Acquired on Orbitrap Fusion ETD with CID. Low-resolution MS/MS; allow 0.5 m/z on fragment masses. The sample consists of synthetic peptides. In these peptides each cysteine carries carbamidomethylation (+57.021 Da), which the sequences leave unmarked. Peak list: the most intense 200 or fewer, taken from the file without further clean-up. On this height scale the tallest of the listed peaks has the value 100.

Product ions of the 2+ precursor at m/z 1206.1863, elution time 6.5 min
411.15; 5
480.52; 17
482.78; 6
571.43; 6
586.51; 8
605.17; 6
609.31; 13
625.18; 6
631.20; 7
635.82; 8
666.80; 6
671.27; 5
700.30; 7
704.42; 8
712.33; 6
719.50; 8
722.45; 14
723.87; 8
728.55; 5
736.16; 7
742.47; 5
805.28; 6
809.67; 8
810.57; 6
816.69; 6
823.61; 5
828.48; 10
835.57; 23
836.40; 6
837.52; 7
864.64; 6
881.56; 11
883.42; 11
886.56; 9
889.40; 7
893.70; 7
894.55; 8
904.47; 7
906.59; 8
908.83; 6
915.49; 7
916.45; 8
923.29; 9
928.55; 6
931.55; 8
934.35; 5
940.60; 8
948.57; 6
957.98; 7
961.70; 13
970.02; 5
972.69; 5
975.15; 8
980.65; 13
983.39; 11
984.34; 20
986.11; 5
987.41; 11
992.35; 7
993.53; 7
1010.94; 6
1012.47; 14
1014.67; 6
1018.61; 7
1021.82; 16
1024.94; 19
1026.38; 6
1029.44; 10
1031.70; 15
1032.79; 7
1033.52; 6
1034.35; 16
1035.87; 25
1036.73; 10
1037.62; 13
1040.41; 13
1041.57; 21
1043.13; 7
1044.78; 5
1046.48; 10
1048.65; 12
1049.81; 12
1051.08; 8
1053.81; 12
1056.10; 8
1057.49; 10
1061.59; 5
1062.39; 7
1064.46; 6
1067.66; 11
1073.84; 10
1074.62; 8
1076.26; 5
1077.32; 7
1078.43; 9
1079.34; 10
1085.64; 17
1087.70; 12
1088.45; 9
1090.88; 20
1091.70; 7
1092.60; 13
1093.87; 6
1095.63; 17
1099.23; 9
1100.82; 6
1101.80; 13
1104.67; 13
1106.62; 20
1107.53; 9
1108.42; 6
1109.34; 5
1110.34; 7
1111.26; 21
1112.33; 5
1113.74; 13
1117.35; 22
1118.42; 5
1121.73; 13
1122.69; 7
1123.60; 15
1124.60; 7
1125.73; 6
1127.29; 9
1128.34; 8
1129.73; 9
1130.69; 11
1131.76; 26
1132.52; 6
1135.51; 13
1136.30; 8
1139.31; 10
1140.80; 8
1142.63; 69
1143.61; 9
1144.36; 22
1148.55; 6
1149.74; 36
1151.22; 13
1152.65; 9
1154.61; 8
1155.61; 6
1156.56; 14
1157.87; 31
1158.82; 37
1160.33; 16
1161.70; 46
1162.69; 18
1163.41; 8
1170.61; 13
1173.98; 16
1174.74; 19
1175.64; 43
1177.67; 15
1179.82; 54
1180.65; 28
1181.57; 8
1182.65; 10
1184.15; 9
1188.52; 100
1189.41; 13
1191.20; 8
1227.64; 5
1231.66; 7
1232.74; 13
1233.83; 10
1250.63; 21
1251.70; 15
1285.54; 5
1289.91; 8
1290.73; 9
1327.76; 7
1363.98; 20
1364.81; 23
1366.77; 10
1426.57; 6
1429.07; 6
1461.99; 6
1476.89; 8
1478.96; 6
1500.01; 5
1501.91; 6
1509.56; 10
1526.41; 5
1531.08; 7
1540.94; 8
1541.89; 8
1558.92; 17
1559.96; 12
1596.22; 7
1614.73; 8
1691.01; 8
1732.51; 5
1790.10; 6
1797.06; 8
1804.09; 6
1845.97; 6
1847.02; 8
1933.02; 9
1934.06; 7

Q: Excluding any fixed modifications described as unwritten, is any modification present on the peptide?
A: No, none.

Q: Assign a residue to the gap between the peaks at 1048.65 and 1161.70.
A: The gap is 113.05, which matches leucine or isoleucine (L/I), residue mass 113.08.

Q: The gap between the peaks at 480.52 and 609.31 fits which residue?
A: The gap comes to 128.79. The residue that fits is glutamate (E), residue mass 129.04.

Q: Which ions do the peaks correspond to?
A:
1179.82,y11
1161.70,b13
1180.65,y11 iso1
1035.87,y9
835.57,y7
1250.63,y12
1363.98,y13
1162.69,b13 iso1
480.52,y4
1558.92,b18-H2O
1031.70,b12-NH3
1251.70,y12 iso1
722.45,y6
1135.51,y23++
1232.74,b14 or y12-H2O
609.31,y5
1048.65,b12
1036.73,y9 iso1
1289.91,b15
1476.89,y14
704.42,y6-H2O
1032.79,b12-NH3 iso1
836.40,y7 iso1

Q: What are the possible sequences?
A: AAAPLAAGALQLLAGSTVLLEAYAR 0.99

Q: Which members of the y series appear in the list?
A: y4, y5, y6, y7, y9, y11, y12, y13, y14 and y23.

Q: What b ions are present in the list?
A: b12, b13 and b15.